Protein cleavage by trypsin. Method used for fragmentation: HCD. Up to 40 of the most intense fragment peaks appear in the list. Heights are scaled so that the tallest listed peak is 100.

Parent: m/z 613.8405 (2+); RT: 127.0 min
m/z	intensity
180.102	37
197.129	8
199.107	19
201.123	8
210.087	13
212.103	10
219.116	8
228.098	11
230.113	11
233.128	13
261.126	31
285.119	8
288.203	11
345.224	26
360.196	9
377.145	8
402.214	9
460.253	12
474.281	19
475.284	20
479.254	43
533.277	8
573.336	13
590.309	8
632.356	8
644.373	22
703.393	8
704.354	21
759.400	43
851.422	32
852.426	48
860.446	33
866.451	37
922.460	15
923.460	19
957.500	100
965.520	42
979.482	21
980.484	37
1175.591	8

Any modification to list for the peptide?
No modifications to list.

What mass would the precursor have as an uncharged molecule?
That works out to 1225.666 Da: (m/z − 1.00728) × 2.

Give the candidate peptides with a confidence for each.
GVLPTDAIDGRL 0.99

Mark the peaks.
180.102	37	?
197.129	8	?
199.107	19	?
201.123	8	?
210.087	13	?
212.103	10	?
219.116	8	?
228.098	11	?
230.113	11	?
233.128	13	?
261.126	31	?
285.119	8	?
288.203	11	y2
345.224	26	y3
360.196	9	?
377.145	8	?
402.214	9	?
460.253	12	y4
474.281	19	?
475.284	20	?
479.254	43	y9^2
533.277	8	?
573.336	13	y5
590.309	8	?
632.356	8	?
644.373	22	y6
703.393	8	?
704.354	21	?
759.400	43	y7
851.422	32	?
852.426	48	?
860.446	33	y8
866.451	37	?
922.460	15	?
923.460	19	?
957.500	100	y9
965.520	42	?
979.482	21	?
980.484	37	?
1175.591	8	?
Probably co-isolated: IM(+15.99)VYAVNPFR, 2+, precursor 613.32. Ions: b2 261.126, b3 360.196, y5 632.356, y6 703.393, y7 866.451, y8 965.520